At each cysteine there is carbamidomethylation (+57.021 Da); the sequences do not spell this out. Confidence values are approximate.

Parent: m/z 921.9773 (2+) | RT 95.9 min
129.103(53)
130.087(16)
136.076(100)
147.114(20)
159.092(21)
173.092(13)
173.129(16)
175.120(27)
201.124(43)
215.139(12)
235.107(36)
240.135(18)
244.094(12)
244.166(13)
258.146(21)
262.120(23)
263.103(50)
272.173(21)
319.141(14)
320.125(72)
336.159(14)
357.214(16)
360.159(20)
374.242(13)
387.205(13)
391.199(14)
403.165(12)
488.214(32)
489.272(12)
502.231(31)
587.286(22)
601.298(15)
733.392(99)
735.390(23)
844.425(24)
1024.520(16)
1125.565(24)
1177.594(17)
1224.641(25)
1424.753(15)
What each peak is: y(1) = 147.11 | y(3) = 374.24 | y(4) = 489.27 | y(6) = 733.39 | y(8) = 1024.52 | y(9) = 1125.57 | y(10) = 1224.64 | y(12) = 1424.75 | b(2) = 263.10 | b(3) = 320.13 | y(1)-H2O = 129.10 | y(1)-NH3 = 130.09 | y(3)-NH3 = 357.21 | y(7)-NH3 = 844.43 | b(5)-H2O = 502.23 | b(6)-H2O = 601.30 | a(2) = 235.11 | int. VT-CO = 173.13 | int. VT = 201.12 | int. GVT-H2O = 240.14 | int. DQ = 244.09 | int. GVT = 258.15 | int. PFD = 360.16 | int. QPFD = 488.21 | int. PFDQV = 587.29 | imm Y = 136.08
Call: N(+0.98)FGVTVVTYQPFDQVK
How sure: 90%
Next best: NFGVTVVTYQPFDQVK as its M+1 isotope, probability 10%
Modified residues: deamidation on N1 | Precursor mass error: +10.9 ppm | Matched intensity: 78% | Order taken from the database: N1-F2, T5-V6, Y9-Q10, P11-F12, Q14-V15

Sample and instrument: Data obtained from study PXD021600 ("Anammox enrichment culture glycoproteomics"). The study's record names Candidatus Kuenenia stuttgartensis and Candidatus Brocadia sapporoensis. The sample: material: enrichment culture biomass. The peptides result from digestion with trypsin. Peptides were fragmented with HCD and the spectra were recorded on Q Exactive.